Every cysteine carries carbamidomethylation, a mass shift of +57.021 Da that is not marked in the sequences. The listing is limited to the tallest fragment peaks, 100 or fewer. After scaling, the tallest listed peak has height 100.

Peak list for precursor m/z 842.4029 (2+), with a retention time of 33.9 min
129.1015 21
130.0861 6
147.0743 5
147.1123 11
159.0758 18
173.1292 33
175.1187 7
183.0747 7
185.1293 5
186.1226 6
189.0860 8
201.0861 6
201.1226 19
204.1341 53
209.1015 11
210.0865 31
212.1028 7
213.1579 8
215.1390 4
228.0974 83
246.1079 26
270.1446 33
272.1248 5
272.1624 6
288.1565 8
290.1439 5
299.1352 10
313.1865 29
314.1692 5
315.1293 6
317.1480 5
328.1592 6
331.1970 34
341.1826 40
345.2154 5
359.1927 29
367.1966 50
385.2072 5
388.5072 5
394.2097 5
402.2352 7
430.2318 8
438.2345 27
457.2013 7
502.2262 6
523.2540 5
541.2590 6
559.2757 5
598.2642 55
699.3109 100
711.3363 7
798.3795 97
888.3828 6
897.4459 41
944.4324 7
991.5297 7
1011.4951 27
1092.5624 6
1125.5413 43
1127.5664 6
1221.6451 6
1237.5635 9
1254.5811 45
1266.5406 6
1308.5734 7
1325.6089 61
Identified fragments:
  147.1123 y1
  204.1341 y2
  367.1966 y3
  438.2345 y4
  598.2642 y5
  699.3109 y6
  798.3795 y7
  897.4459 y8
  1011.4951 y9
  1125.5413 y10
  1254.5811 y11
  1325.6089 y12
  159.0758 b2
  246.1079 b3
  359.1927 b4
  430.2318 b5
  559.2757 b6
  129.1015 y1-H2O
  130.0861 y1-NH3
  186.1226 y2-H2O
  1237.5635 y11-NH3
  1308.5734 y12-NH3
  711.3363 y13-NH3++
  228.0974 b3-H2O
  341.1826 b4-H2O
  541.2590 b6-H2O
  331.1970 a4
  402.2352 a5
  173.1292 internal SL-CO
  183.0747 internal AE-H2O
  185.1293 internal LA
  201.0861 internal AE
  201.1226 internal SL
  270.1446 internal SSL-H2O
  272.1624 internal SLA
  288.1565 internal SSL
  313.1865 internal NVV
  314.1692 internal LAE
  315.1293 internal AEN
  328.1592 internal NNV
  457.2013 internal ENNV
ID: ASSLAENNVVTCAYGK (0.99)
PTMs: only the fixed ones
Chemical formula: C70H114N20O26S
Theoretical neutral mass: 1682.7934 Da
Mass error: -1.3 ppm
Matched intensity: 86%
Protein: SAG-related sequence SRS16C (TGGT1_320180, A0A125YV21)
Protein positions: 219-234
Observed mass: 1682.791 Da
Residues whose order the peaks leave open: A1-S2

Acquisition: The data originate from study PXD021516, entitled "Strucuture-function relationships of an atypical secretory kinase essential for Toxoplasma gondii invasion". The biological source of the sample is Toxoplasma gondii GT1. Digestion was done with trypsin. The mass spectrometer was Q Exactive Plus.